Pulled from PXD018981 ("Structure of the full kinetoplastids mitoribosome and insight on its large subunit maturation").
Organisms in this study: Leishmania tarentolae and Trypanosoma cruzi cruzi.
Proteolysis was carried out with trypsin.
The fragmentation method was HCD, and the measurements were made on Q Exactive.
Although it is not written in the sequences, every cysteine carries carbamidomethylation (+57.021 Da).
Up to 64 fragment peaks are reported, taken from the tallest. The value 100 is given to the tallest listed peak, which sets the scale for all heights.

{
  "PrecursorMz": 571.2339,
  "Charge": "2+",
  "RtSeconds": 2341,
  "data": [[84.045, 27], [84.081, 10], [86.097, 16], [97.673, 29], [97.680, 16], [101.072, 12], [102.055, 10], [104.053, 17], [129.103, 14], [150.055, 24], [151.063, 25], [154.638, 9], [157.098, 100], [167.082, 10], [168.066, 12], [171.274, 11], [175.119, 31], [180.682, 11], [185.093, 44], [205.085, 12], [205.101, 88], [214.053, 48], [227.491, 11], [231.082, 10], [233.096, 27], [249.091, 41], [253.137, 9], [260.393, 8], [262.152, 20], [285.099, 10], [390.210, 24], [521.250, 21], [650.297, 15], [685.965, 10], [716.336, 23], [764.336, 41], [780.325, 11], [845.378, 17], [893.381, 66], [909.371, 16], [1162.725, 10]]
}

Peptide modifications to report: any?
Yep: oxidation on M2.

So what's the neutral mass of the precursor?
Evaluating 2 × (m/z − 1.00728) gives 1140.453 Da.

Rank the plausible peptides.
  TM[+15.9949]ENEMQSR	99%

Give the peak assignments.
mz,ion
84.045,imm(E-H2O)
101.072,imm(Q)
102.055,imm(E)
104.053,imm(M)
175.119,y1
185.093,b2-CH4SO
231.082,b2-H2O
249.091,b2
262.152,y2
390.210,y3
521.250,y4
650.297,y5
764.336,y6
893.381,y7

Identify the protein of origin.
Uncharacterized protein (LtaPh_2409100, A0A640KI98, Leishmania tarentolae), residues 373 to 381.

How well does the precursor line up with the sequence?
The theoretical value, m/z 571.2343, yields a relative error of -0.6 ppm.

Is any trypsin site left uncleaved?
No missed sites.

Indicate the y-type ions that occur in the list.
y1, y2, y3, y4, y5, y6 and y7.